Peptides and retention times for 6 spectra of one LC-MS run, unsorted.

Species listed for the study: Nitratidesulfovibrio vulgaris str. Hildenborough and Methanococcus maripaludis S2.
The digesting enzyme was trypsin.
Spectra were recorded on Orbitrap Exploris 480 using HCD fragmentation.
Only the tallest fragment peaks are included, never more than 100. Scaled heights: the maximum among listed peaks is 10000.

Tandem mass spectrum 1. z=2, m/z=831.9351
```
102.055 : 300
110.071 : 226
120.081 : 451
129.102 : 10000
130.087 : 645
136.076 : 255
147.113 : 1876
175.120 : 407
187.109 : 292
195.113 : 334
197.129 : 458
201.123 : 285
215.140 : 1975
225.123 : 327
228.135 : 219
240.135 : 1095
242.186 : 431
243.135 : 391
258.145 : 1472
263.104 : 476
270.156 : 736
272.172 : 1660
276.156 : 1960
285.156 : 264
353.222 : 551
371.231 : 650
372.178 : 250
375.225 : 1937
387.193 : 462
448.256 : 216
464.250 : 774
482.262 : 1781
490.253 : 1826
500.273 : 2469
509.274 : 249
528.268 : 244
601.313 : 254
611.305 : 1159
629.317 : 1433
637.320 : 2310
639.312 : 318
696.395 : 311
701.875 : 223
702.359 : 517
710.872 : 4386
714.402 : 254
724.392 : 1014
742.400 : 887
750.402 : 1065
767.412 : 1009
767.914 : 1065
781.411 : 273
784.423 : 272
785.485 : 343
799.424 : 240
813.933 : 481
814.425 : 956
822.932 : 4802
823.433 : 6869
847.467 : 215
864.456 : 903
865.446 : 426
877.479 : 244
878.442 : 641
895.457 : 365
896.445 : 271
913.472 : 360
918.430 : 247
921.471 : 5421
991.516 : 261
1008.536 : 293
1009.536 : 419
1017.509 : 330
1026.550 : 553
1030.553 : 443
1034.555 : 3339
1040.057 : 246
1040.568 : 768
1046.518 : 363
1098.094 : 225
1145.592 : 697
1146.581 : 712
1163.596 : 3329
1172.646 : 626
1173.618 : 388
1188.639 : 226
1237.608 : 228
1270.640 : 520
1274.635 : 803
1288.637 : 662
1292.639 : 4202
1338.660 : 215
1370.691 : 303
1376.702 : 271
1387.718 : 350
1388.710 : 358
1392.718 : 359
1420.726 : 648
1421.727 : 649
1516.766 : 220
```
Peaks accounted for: {"147.113": "y1", "276.156": "y2", "375.225": "y3", "490.253": "y4", "637.320": "y5", "750.402": "y6", "864.456": "y7", "921.471": "y8", "1034.555": "y9", "1163.596": "y10", "1292.639": "y11", "1420.726": "y12", "710.872": "y12++", "767.412": "y13++", "243.135": "b2", "371.231": "b3", "500.273": "b4", "629.317": "b5", "742.400": "b6", "799.424": "b7", "913.472": "b8", "1026.550": "b9", "1173.618": "b10", "1288.637": "b11", "1387.718": "b12", "1516.766": "b13", "129.102": "y1-H2O", "130.087": "y1-NH3", "258.145": "y2-H2O", "509.274": "y9-NH3++", "1145.592": "y10-H2O", "1146.581": "y10-NH3", "1274.635": "y11-H2O", "701.875": "y12-H2O++", "702.359": "y12-NH3++", "225.123": "b2-H2O", "353.222": "b3-H2O", "482.262": "b4-H2O", "611.305": "b5-H2O", "724.392": "b6-H2O", "781.411": "b7-H2O", "895.457": "b8-H2O", "896.445": "b8-NH3", "1008.536": "b9-H2O", "1270.640": "b11-H2O", "1370.691": "b12-NH3", "102.055": "a1", "215.140": "a2", "714.402": "a6", "822.932": "p-H2O++", "228.135": "int. NI", "242.186": "int. LK", "263.104": "int. FD", "285.156": "int. LGN", "372.178": "int. EEL", "120.081": "Imm-F", "767.914": "y13++ iso1", "823.433": "p-H2O++ iso1", "1388.710": "b12 iso1", "1421.727": "y12 iso1"}
Putative peptide: ELKEELGNIFDVEK - confident, 99%
RT: 32.7 min

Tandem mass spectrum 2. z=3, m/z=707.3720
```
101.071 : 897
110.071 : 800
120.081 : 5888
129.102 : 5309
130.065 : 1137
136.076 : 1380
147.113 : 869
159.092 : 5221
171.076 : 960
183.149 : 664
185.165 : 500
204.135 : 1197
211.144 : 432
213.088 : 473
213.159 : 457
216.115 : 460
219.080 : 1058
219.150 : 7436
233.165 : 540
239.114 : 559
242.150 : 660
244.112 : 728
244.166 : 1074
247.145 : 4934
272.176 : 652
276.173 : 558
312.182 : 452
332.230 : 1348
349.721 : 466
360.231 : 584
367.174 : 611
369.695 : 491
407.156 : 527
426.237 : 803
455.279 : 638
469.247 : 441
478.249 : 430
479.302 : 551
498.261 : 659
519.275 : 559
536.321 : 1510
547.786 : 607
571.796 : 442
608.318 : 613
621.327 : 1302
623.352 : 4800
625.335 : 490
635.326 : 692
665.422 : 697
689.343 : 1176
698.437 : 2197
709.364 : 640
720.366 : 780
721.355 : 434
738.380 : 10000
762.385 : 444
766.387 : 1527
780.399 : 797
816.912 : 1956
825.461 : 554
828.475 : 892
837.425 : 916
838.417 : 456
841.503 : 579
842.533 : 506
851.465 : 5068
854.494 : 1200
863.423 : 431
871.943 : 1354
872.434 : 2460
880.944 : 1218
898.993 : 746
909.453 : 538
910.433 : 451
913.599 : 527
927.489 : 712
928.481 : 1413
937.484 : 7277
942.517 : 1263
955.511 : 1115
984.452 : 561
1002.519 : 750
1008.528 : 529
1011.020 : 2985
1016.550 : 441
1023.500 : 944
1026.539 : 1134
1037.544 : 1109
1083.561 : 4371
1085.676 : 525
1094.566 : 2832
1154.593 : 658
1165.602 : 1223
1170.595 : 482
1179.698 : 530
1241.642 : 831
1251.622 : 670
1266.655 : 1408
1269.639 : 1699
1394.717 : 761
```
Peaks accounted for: {"147.113": "y1", "204.135": "y2", "332.230": "y3", "479.302": "y4", "536.321": "y5", "623.352": "y6", "312.182": "y6++", "738.380": "y7", "369.695": "y7++", "851.465": "y8", "426.237": "y8++", "1037.544": "y9", "519.275": "y9++", "1094.566": "y10", "547.786": "y10++", "1165.602": "y11", "1266.655": "y12", "1394.717": "y13", "766.387": "y14++", "816.912": "y15++", "880.944": "y16++", "937.484": "y17++", "1011.020": "y18++", "247.145": "b2", "360.231": "b3", "955.511": "b8", "478.249": "b8++", "1026.539": "b9", "1083.561": "b10", "1269.639": "b11", "635.326": "b11++", "129.102": "y1-H2O", "720.366": "y7-H2O", "721.355": "y7-NH3", "689.343": "y13-NH3++", "871.943": "y16-H2O++", "872.434": "y16-NH3++", "928.481": "y17-H2O++", "709.364": "b6-NH3", "837.425": "b7-NH3", "469.247": "b8-H2O++", "1008.528": "b9-H2O", "1251.622": "b11-H2O", "219.150": "a2", "1241.642": "a11", "239.114": "int. TH", "242.150": "int. LQ", "276.173": "int. FK", "367.174": "int. QTH", "407.156": "int. DSGF", "101.071": "Imm-Q", "110.071": "Imm-H", "120.081": "Imm-F", "159.092": "Imm-W"}
Putative peptide: VFLQTHQTAGWIDSGFKGK - confident, 99%
Another precursor seems to contribute: RQGIPLYNPDIGVPLGQRK, 3+, precursor 707.74. Ions: y6 698.437, b7 828.475, b8 942.517, b10 1154.593
RT: 26.8 min

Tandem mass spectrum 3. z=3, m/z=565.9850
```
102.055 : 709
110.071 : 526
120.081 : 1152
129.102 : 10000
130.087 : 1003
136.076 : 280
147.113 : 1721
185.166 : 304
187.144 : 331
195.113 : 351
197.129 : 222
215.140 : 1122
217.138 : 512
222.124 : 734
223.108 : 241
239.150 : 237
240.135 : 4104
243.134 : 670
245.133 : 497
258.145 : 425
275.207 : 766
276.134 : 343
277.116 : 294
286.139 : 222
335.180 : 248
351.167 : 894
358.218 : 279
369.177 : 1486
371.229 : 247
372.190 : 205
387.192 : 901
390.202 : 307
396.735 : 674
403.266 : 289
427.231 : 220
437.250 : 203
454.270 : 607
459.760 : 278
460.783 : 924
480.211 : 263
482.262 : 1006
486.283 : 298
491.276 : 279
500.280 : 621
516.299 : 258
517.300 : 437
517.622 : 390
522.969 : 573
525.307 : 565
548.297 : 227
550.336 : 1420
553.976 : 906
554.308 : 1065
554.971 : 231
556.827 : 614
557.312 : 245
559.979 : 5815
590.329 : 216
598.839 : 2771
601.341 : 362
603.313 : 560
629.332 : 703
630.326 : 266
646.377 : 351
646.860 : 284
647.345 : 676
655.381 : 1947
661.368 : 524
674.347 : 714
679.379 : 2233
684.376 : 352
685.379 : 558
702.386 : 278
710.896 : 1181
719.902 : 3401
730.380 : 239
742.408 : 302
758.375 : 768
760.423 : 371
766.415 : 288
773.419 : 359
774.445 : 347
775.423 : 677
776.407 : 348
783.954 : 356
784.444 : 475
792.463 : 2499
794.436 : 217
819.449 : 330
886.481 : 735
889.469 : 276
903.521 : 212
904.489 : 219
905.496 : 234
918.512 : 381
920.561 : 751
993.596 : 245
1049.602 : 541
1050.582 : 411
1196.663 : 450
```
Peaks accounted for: {"147.113": "y1", "275.207": "y2", "403.266": "y3", "550.336": "y4", "679.379": "y5", "792.463": "y6", "396.735": "y6++", "920.561": "y7", "460.783": "y7++", "1049.602": "y8", "525.307": "y8++", "1196.663": "y9", "598.839": "y9++", "655.381": "y10++", "719.902": "y11++", "783.954": "y12++", "522.969": "y12+++", "258.145": "b2", "387.192": "b3", "500.280": "b4", "647.345": "b5", "904.489": "b7", "775.423": "b12++", "129.102": "y1-H2O", "130.087": "y1-NH3", "661.368": "y5-H2O", "774.445": "y6-H2O", "903.521": "y7-NH3", "516.299": "y8-H2O++", "590.329": "y9-NH3++", "646.377": "y10-H2O++", "646.860": "y10-NH3++", "710.896": "y11-H2O++", "240.135": "b2-H2O", "369.177": "b3-H2O", "482.262": "b4-H2O", "629.332": "b5-H2O", "758.375": "b6-H2O", "766.415": "b12-H2O++", "102.055": "a1", "559.979": "p-H2O+++", "215.140": "int. EI-CO", "243.134": "int. EI", "276.134": "int. FQ", "277.116": "int. FE", "371.229": "int. KEI", "372.190": "int. EIF-H2O", "390.202": "int. EIF", "120.081": "Imm-F", "905.496": "b7 iso1"}
Putative peptide: EKEIFEKLEFQKK - confident, 99%
RT: 20.1 min

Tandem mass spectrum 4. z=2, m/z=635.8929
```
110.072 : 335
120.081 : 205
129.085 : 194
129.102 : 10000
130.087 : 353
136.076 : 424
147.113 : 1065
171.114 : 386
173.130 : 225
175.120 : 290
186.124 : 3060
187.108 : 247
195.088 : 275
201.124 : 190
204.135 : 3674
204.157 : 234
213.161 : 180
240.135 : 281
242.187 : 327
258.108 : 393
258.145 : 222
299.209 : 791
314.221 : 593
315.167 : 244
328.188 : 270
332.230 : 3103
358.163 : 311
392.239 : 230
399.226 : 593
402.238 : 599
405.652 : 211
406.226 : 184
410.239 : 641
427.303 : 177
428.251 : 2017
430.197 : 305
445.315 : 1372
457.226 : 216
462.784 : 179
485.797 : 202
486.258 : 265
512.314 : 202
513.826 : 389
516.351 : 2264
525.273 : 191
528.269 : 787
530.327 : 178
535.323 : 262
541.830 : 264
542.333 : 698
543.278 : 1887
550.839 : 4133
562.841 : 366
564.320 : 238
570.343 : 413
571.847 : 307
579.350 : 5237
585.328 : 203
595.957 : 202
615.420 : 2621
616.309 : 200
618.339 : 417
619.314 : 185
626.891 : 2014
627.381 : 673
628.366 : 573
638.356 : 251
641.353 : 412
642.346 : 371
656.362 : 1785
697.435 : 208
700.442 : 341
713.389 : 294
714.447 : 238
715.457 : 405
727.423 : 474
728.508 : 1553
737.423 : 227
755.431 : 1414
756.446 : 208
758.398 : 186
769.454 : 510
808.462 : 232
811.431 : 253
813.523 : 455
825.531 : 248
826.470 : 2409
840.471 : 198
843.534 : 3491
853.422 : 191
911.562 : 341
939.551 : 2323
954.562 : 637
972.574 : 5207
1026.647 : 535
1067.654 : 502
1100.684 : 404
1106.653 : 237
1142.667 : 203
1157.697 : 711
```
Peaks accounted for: {"147.113": "y1", "204.135": "y2", "332.230": "y3", "445.315": "y4", "516.351": "y5", "615.420": "y6", "728.508": "y7", "843.534": "y8", "972.574": "y9", "550.839": "y10++", "1157.697": "y11", "579.350": "y11++", "171.114": "b2", "299.209": "b3", "428.251": "b4", "543.278": "b5", "656.362": "b6", "755.431": "b7", "826.470": "b8", "939.551": "b9", "1067.654": "b10", "562.841": "b11++", "129.102": "y1-H2O", "130.087": "y1-NH3", "186.124": "y2-H2O", "187.108": "y2-NH3", "314.221": "y3-H2O", "427.303": "y4-H2O", "954.562": "y9-H2O", "541.830": "y10-H2O++", "570.343": "y11-H2O++", "410.239": "b4-H2O", "525.273": "b5-H2O", "638.356": "b6-H2O", "737.423": "b7-H2O", "808.462": "b8-H2O", "1106.653": "b11-H2O", "628.366": "a6", "911.562": "a9", "626.891": "p-H2O++", "627.381": "p-NH3++", "213.161": "int. IV", "240.135": "int. KE-H2O", "242.187": "int. IK", "258.145": "int. KE", "315.167": "int. GKE", "328.188": "int. DIV", "358.163": "int. EDI", "399.226": "int. DIVA", "430.197": "int. GKED", "486.258": "int. KEDI"}
Putative peptide: LGKEDIVAIKGK - confident, 99%
RT: 14.0 min

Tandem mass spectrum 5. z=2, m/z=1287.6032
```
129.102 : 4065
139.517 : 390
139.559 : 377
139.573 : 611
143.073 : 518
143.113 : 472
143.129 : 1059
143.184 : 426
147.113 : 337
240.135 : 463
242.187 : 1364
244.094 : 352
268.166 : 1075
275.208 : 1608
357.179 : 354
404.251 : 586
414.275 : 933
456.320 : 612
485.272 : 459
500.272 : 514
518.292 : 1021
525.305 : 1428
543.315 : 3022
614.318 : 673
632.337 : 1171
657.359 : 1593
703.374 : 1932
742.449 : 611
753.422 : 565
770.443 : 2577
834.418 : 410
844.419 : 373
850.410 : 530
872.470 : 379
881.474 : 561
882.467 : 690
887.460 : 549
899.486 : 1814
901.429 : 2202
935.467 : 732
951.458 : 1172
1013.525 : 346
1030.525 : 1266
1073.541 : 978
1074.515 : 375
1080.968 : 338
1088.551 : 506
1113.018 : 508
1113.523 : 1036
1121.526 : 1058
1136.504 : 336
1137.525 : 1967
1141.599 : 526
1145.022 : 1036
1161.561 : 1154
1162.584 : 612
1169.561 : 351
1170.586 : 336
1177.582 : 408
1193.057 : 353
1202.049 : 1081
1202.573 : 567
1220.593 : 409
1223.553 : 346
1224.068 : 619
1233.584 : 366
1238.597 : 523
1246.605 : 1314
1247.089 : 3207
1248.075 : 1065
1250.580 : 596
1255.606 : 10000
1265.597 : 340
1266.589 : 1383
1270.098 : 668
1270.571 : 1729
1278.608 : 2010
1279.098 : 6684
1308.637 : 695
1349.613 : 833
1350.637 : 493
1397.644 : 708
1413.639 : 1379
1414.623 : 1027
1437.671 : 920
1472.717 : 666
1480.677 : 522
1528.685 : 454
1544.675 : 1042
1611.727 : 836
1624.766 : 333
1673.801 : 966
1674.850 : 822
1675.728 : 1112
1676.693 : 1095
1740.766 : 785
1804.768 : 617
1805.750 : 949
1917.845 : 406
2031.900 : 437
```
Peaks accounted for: {"147.113": "y1", "275.208": "y2", "404.251": "y3", "518.292": "y4", "632.337": "y5", "703.374": "y6", "850.410": "y7", "951.458": "y8", "1137.525": "y10", "1413.639": "y12", "1544.675": "y13", "1675.728": "y14", "1804.768": "y15", "1917.845": "y16", "2031.900": "y17", "1080.968": "y18++", "1145.022": "y19++", "414.275": "b4", "543.315": "b5", "657.359": "b6", "770.443": "b7", "899.486": "b8", "1030.525": "b9", "1161.561": "b10", "1308.637": "b11", "1437.671": "b12", "129.102": "y1-H2O", "887.460": "y8-CH4SO", "1202.573": "y11-CH4SO", "1480.677": "y13-CH4SO", "1611.727": "y14-CH4SO", "1740.766": "y15-CH4SO", "1113.018": "y19-CH4SO++", "1136.504": "y19-NH3++", "268.166": "b3-H2O", "525.305": "b5-H2O", "753.422": "b7-NH3", "881.474": "b8-H2O", "882.467": "b8-NH3", "742.449": "a7", "1255.606": "p-CH4SO++", "1278.608": "p-H2O++", "1279.098": "p-NH3++", "242.187": "int. LK", "244.094": "int. EN", "357.179": "int. ENL", "485.272": "int. LKEN", "1113.523": "y19-CH4SO++ iso1"}
Putative peptide: ATLKENLEMMFEGETM[Oxidation]ANNEKK - confident, 98%
RT: 33.0 min

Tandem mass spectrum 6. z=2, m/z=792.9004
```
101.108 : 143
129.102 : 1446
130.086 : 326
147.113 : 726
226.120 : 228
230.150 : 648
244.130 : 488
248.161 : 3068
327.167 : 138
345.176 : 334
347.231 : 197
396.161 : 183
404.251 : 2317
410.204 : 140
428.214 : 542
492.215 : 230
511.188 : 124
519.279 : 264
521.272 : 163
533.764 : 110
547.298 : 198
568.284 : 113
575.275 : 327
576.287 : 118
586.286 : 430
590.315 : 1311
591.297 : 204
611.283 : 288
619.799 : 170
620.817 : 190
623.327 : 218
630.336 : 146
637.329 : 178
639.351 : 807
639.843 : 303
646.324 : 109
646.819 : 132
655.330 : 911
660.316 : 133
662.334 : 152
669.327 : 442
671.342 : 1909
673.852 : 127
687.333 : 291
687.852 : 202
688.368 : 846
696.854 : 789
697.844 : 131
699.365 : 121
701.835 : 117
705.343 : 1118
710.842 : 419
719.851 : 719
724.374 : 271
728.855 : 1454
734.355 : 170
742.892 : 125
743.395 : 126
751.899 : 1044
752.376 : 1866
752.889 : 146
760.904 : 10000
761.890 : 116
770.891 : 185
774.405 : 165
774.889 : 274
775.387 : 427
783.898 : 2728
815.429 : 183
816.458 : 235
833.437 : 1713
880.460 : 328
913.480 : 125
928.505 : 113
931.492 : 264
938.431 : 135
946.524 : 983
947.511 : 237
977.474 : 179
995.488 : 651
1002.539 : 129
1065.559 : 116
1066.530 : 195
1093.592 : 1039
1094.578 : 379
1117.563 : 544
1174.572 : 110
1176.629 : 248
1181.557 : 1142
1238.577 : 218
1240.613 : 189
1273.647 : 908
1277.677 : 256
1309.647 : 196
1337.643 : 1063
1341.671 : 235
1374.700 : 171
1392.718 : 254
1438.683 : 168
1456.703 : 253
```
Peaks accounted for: {"147.113": "y1", "248.161": "y2", "347.231": "y3", "404.251": "y4", "519.279": "y5", "590.315": "y6", "705.343": "y7", "833.437": "y8", "946.524": "y9", "1093.592": "y10", "547.298": "y10++", "620.817": "y11++", "1341.671": "y12", "671.342": "y12++", "1456.703": "y13", "728.855": "y13++", "244.130": "b2", "345.176": "b3", "492.215": "b4", "880.460": "b7", "995.488": "b8", "1066.530": "b9", "533.764": "b9++", "1181.557": "b10", "1238.577": "b11", "1337.643": "b12", "669.327": "b12++", "1438.683": "b13", "719.851": "b13++", "129.102": "y1-H2O", "130.086": "y1-NH3", "230.150": "y2-H2O", "687.333": "y7-H2O", "815.429": "y8-H2O", "928.505": "y9-H2O", "1176.629": "y11-CH4SO", "1277.677": "y12-CH4SO", "662.334": "y12-H2O++", "696.854": "y13-CH4SO++", "226.120": "b2-H2O", "327.167": "b3-H2O", "428.214": "b4-CH4SO", "688.368": "b6-CH4SO", "734.355": "b6-H2O", "816.458": "b7-CH4SO", "931.492": "b8-CH4SO", "977.474": "b8-H2O", "1174.572": "b11-CH4SO", "611.283": "b11-NH3++", "1273.647": "b12-CH4SO", "660.316": "b12-H2O++", "1374.700": "b13-CH4SO", "710.842": "b13-H2O++", "101.108": "a1", "1309.647": "a12", "760.904": "p-CH4SO++", "783.898": "p-H2O++", "396.161": "int. TM[Oxidation]F", "511.188": "int. DTM[Oxidation]F"}
Putative peptide: KDTM[Oxidation]FIKDADGVTK - confident, 99%
RT: 13.4 min